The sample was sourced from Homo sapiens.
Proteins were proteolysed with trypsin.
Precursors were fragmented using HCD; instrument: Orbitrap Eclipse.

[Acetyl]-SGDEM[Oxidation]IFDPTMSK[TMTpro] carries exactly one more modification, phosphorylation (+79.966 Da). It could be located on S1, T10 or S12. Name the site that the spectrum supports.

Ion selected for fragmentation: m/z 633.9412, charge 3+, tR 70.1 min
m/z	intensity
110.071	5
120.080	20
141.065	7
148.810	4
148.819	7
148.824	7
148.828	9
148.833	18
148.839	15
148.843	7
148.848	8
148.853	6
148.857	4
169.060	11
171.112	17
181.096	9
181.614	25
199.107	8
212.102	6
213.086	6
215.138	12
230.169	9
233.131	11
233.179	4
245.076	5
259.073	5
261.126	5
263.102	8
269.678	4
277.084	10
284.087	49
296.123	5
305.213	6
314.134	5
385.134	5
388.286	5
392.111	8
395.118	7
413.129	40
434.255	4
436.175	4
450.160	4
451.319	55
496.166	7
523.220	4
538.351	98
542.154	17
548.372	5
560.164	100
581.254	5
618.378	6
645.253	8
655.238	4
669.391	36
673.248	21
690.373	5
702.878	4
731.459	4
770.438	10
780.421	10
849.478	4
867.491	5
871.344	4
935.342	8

The site of modification is S1; the peptide is [Acetyl]-S[Phospho]GDEM[Oxidation]IFDPTMSK[TMTpro]. On the basis of y4 at 770.438 and y5 at 867.491, the site that fits is S1, not T10. Judged by y2 at 538.351, y3 at 669.391 and y4 at 770.438, the fit is to S1 and not to S12.

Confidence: 99%
Ions assigned:
m/z 451.319: y1
m/z 538.351: y2
m/z 269.678: y2++
m/z 669.391: y3
m/z 770.438: y4
m/z 867.491: y5
m/z 849.478: y5-H2O
m/z 169.060: b2-H3PO4
m/z 284.087: b3-H3PO4
m/z 413.129: b4-H3PO4
m/z 560.164: b5-H3PO4
m/z 673.248: b6-H3PO4
m/z 935.342: b8-H3PO4
m/z 171.112: internal-PT-CO
m/z 181.096: internal-PT-H2O
m/z 199.107: internal-PT
m/z 213.086: internal-DP
m/z 233.131: internal-M[Oxidation]I-CO
m/z 245.076: internal-DE
m/z 259.073: internal-EM[Oxidation]-H2O
m/z 261.126: internal-M[Oxidation]I
m/z 263.102: internal-FD
m/z 277.084: internal-EM[Oxidation]
m/z 296.123: internal-DPT-H2O
m/z 314.134: internal-DPT
m/z 392.111: internal-DEM[Oxidation]
m/z 523.220: internal-M[Oxidation]IFD
m/z 120.080: imm. F
m/z 305.213: cleaved tag